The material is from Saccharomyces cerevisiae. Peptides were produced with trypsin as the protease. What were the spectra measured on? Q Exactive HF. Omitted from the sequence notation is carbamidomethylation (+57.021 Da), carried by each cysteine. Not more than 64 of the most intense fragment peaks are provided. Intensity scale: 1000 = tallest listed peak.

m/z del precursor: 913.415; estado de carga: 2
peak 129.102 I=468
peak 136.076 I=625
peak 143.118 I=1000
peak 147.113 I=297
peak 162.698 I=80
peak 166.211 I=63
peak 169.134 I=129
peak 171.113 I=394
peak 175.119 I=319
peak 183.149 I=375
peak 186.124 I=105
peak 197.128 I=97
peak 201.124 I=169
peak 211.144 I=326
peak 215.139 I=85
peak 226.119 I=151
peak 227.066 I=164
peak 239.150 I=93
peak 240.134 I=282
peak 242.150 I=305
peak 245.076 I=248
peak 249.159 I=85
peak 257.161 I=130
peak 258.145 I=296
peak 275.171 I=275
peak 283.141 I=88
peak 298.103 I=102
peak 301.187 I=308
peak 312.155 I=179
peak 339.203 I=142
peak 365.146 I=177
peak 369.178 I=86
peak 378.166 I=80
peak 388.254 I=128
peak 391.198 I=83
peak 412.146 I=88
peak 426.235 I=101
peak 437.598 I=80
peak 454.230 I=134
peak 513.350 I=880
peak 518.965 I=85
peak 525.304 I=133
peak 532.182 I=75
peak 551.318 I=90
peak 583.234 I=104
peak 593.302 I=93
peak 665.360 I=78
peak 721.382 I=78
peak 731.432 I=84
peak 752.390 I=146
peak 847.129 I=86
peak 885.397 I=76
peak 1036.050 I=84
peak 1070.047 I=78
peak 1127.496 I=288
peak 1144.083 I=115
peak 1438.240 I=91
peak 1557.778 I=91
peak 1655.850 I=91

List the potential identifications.
GIEDANVDEMSNYLQK
Probability: 0.99

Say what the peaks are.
{"147.113": "y(1)", "275.171": "y(2)", "388.254": "y(3)", "551.318": "y(4)", "665.360": "y(5)", "752.390": "y(6)", "1127.496": "y(9)", "171.113": "b(2)", "129.102": "y(1)-H2O", "257.161": "y(2)-H2O", "258.145": "y(2)-NH3", "583.234": "b(6)-NH3", "143.118": "a(2)", "365.146": "internal-SNY", "391.198": "internal-NYL", "136.076": "immonium Y"}

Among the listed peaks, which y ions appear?
y1, y2, y3, y4, y5, y6 and y9.

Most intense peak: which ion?
The peak at m/z 143.118 is assigned to a(2), which represents the first 2 residues (GI), charge 1+, minus CO.